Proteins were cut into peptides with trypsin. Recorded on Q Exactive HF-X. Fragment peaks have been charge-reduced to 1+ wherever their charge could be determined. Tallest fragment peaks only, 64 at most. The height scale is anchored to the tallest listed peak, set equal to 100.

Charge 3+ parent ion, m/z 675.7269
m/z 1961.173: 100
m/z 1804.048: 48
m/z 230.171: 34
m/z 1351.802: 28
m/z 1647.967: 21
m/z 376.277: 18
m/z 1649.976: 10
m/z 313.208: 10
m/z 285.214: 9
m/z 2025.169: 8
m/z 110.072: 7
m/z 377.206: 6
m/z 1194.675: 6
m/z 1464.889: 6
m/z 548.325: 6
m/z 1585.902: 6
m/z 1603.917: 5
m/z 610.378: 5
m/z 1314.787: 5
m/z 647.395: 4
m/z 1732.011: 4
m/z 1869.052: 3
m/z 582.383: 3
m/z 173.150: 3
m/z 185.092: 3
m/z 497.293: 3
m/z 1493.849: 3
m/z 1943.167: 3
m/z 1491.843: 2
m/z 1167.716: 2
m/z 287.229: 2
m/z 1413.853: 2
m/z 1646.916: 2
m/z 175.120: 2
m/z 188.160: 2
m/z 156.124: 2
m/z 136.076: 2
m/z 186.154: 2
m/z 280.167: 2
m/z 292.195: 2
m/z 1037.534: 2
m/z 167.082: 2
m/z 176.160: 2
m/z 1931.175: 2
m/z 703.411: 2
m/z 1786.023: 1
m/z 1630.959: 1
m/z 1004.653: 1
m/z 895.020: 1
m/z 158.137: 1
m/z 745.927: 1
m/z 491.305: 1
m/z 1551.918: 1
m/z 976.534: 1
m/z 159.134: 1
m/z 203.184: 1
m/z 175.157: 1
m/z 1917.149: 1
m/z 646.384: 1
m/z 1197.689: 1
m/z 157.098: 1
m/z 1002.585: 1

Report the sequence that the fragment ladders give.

The precursor is at m/z 675.7269, its charge is 3+, and its neutral mass is 2024.159 Da.

y ions in order from the C-terminus, measured from water plus a proton (19.018):
y1 376.277: +357.259 = K(+229.16)
y2 491.305: +115.028 = D
y3 548.325: +57.020 = G
y4 647.395: +99.070 = V
y5 1004.653: +357.258 = K(+229.16)
y6 1167.716: +163.063 = Y
y8 1351.802: +184.086 = a gap (could be P + S, in either order)
y9 1464.889: +113.087 = L/I
y10 1551.918: +87.029 = S
From: last y ion; to: whole peptide (MH+); difference: 473.25 = a gap (could be D + E, or M(+15.99) + P, after taking off the terminal +229.16, in either order)

That gives [gap 473.25]SL[gap 184.086]YK[+229.1629]VGDK[+229.1629]; these steps do not settle the rest. I and L are not distinguished.

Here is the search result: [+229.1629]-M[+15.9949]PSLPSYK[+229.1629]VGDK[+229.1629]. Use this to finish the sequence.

Gap 473.25 -> [+229.1629]-M[+15.9949]P (473.251)
Gap 184.086 -> PS (184.085)
Its calculated mass is 2024.158 Da, and the precursor gives 2024.159.

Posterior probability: 99%
Peaks accounted for:
ion	m/z
y(1)	376.277
y(2)	491.305
y(3)	548.325
y(4)	647.395
y(5)	1004.653
y(6)	1167.716
y(8)	1351.802
y(9)	1464.889
y(10)	1551.918
b(1)	377.206
y(11)-H2O	1630.959
b(3)-CH4SO	497.293
b(4)-CH4SO	610.378
b(8)-CH4SO	1314.787
b(9)-CH4SO	1413.853
b(11)-CH4SO	1585.902
precursor	2025.169
Imm-Y	136.076
cleaved tag	230.171